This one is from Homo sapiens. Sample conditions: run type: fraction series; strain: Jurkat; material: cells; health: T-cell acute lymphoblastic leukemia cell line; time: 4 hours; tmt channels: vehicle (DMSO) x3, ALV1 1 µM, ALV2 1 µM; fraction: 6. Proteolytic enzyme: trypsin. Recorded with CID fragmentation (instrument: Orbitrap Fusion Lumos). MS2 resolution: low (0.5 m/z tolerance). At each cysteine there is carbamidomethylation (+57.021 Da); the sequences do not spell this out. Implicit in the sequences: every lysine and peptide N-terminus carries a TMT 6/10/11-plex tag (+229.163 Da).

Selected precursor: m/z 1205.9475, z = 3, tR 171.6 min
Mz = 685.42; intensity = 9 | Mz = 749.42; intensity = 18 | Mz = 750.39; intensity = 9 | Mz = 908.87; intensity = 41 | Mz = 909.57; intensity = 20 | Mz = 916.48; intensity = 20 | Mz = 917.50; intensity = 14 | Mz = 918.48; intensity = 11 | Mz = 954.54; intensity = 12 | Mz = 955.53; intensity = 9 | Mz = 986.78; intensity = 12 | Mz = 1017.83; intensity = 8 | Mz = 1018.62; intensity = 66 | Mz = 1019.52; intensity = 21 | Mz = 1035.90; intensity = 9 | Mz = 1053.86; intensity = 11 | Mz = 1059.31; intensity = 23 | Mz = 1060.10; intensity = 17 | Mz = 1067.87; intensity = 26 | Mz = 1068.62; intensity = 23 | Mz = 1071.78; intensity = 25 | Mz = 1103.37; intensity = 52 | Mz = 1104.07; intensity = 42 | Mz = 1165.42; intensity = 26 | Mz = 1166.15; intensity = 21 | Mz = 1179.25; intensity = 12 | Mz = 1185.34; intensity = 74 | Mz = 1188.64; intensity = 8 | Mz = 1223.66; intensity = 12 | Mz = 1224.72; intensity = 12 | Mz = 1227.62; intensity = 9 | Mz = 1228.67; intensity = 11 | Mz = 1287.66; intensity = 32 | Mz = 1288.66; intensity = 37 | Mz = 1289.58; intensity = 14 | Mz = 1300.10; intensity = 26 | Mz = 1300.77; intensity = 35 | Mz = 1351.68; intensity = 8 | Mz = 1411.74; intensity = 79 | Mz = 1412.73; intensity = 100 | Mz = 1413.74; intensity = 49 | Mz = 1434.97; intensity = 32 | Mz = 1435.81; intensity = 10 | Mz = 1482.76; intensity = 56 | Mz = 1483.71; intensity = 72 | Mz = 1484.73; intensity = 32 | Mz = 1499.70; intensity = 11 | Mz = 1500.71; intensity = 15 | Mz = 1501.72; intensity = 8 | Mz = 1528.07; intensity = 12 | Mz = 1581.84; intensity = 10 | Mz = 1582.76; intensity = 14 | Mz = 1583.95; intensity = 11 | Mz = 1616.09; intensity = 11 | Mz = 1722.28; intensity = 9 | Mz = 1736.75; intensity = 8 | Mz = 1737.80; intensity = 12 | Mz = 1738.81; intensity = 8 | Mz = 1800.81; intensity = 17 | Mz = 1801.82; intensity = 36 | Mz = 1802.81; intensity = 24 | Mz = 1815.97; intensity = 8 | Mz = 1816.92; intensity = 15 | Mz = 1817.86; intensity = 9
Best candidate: SM(ox)VWPGDGLVPDTAEPHVAPSPTLPSTEDVIR, probability 90%
Mods: oxidation on M2 | Chemical formula: C157[13C]4H252N39[15N]O52S | Calculated mass: 3614.8130 Da | Precursor error: +2.1 ppm | Matched intensity: 35% | Measured neutral mass: 3614.821 Da
Fragment assignments: y(8) at 916.48 | y(11) +PTL at 1227.62 | y(13) +PS at 1411.74 | y(14) +A at 1482.76 | y(15) +V at 1581.84 | y(17) +PH at 1815.97 | y(17)(2+) at 908.87 | y(20)(2+) +TAE at 1059.31 | y(22)(2+) +PD at 1165.42 | y(25)(2+) +GLV at 1300.10 | b(4) at 749.42 | b(9) at 1188.64 | b(10) +V at 1287.66 | b(12) +PD at 1499.70 | b(15) +TAE at 1800.81 | b(17)(2+) +PH at 1017.83 | b(18)(2+) +V at 1067.87 | b(19)(2+) +A at 1103.37 | b(13)-H2O at 1582.76 | b(4) isotope at 750.39 | y(8) isotope at 917.50 | b(13)-H2O isotope at 1583.95